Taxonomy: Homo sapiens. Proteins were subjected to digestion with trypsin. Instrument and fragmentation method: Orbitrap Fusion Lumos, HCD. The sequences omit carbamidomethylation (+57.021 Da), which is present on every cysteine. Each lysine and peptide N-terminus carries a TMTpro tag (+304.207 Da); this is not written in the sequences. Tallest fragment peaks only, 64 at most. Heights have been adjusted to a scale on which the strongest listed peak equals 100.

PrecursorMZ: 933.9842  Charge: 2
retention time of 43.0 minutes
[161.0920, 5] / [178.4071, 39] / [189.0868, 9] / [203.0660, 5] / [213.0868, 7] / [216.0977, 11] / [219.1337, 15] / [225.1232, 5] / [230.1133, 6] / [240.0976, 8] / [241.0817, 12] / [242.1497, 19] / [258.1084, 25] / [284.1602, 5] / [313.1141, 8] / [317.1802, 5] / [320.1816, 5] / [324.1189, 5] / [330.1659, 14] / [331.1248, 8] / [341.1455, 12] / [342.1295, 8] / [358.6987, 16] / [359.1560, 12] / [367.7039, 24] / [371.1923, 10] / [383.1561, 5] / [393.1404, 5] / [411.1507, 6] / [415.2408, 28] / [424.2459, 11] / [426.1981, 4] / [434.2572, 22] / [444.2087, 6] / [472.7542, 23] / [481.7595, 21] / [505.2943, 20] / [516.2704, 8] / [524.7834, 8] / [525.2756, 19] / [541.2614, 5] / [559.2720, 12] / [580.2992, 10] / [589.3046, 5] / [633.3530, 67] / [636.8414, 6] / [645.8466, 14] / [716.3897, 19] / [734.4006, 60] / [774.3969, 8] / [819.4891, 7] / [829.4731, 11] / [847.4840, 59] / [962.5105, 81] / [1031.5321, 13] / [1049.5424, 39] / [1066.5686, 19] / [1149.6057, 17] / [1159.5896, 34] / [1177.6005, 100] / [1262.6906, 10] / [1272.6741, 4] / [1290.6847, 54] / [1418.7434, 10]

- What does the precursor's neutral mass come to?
  1865.954 Da, found by subtracting 1.00728 from the m/z and multiplying the difference by 2.

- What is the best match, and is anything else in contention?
  1. EAQTLDSQIQETSI (confidence 99%)

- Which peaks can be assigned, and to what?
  {"b8": 1177.6005, "b6": 962.5105, "b3": 633.3530, "b4": 734.4006, "b5": 847.4840, "b9": 1290.6847, "b7": 1049.5424, "b8-H2O": 1159.5896, "internal-QE": 258.1084, "b1": 434.2572, "b2": 505.2943, "internal-QI": 242.1497, "b4-H2O": 716.3897, "a8": 1149.6057, "y2": 219.1337, "internal-TLD": 330.1659, "b7-H2O": 1031.5321, "internal-QET-H2O": 341.1455, "internal-QET": 359.1560, "y5-H2O": 559.2720, "internal-SQ": 216.0977, "b5-H2O": 829.4731, "internal-IQE": 371.1923, "b10": 1418.7434, "a9": 1262.6906, "internal-TS": 189.0868, "internal-DSQ": 331.1248, "internal-QE-H2O": 240.0976, "internal-DSQ-H2O": 313.1141, "a5": 819.4891, "internal-LDSQ": 444.2087, "internal-QT": 230.1133, "internal-DS": 203.0660, "y3": 320.1816, "internal-TS-CO": 161.0920, "b9-H2O": 1272.6741}